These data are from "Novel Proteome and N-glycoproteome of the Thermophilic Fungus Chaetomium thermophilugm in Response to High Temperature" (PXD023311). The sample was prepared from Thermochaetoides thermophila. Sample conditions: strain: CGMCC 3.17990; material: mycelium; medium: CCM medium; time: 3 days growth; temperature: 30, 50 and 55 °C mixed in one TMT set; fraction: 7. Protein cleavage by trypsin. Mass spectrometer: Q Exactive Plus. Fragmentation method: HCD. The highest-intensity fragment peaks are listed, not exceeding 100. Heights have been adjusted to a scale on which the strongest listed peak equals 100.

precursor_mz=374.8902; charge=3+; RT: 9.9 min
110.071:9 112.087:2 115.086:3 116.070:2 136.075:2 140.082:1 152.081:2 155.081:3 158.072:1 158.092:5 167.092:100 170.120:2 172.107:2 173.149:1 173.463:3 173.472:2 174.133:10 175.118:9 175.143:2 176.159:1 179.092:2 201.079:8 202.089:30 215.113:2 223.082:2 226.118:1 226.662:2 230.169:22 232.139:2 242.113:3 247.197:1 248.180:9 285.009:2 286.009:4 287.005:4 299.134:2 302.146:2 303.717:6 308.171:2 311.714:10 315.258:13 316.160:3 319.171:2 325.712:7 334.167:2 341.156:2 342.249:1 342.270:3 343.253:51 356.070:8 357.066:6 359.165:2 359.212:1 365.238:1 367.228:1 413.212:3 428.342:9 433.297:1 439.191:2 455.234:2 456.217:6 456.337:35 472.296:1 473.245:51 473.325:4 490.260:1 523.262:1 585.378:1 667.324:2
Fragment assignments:
- 175.118: y1 +R
- 232.139: y2 +G
- 319.171: y3 +S
- 473.245: y5 +PG
- 667.324: y6 +H[Carbamidomethyl]
- 334.167: y6 2+
- 343.253: b1 +[TMT6plex]-L
- 456.337: b2 +I
- 325.712: b3 2+ +H[Carbamidomethyl]
- 158.092: y1-NH3
- 215.113: y2-NH3
- 302.146: y3-NH3
- 359.165: y4-NH3
- 455.234: y5-H2O
- 456.217: y5-NH3
- 315.258: a1
- 428.342: a2
- 155.081: int(PG)
- 242.113: int(PGS)
- 299.134: int(PGSG)
- 308.171: int(IH[Carbamidomethyl])
- 110.071: immonium H
- 112.087: immonium R-NH3
- 230.169: cleaved tag
Sequence: [TMT6plex]-LIH[Carbamidomethyl]PGSGR
Conf.: 90%
Molecular formula: C46[13C]4H84N15[15N]O13
Error: -1.8 ppm
Explained intensity: 49%
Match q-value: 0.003
Protein match: Adenylate kinase (ADK1, G0RY15)
Residues: 172-179
Taxon: Chaetomium thermophilum
Residues whose order the peaks leave open: P4-G5